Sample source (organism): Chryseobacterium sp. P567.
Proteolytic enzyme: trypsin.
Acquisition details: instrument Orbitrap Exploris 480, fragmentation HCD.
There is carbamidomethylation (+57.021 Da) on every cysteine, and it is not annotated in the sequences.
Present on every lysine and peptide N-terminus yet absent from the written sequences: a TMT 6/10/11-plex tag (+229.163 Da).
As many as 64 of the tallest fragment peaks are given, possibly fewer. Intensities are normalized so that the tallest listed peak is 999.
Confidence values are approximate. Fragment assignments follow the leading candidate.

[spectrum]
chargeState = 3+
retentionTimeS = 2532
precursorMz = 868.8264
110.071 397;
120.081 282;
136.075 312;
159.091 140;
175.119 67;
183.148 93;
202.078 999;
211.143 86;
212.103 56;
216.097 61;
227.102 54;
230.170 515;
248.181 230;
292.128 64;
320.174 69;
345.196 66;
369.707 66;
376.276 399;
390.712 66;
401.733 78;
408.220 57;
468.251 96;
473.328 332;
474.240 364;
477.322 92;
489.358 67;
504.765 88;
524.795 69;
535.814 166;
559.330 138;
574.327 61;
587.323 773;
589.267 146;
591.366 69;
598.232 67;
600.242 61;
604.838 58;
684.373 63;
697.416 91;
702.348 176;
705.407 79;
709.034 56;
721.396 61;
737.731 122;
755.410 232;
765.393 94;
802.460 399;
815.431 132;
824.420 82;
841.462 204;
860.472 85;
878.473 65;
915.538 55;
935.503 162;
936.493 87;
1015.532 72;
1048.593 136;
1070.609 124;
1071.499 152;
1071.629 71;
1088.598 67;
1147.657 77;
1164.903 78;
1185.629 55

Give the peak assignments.
136.075: imm. Y, 212.103: internal PGG, 216.097: internal GGT, 230.170: tag ion, 376.276: y1+, 401.733: y7++, 477.322: y2+, 591.366: y4+, 705.407: y6+, 765.393: b5+, 802.460: y7+, 860.472: b6-H2O+, 878.473: b6+, 915.538: y8+, 935.503: b7+, 1048.593: b8+, 1071.629: y10+, 1147.657: b9+

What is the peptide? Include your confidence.
1) AAETYIGLVETGVGVIPGGGGTK, 99%

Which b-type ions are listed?
b5, b6, b7, b8 and b9.

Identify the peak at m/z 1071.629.
m/z 1071.629 = y10+; the last 10 residues (GVIPGGGGTK), charge 1+.

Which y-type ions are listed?
y1, y2, y4, y6, y7, y8 and y10.

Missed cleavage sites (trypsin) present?
No.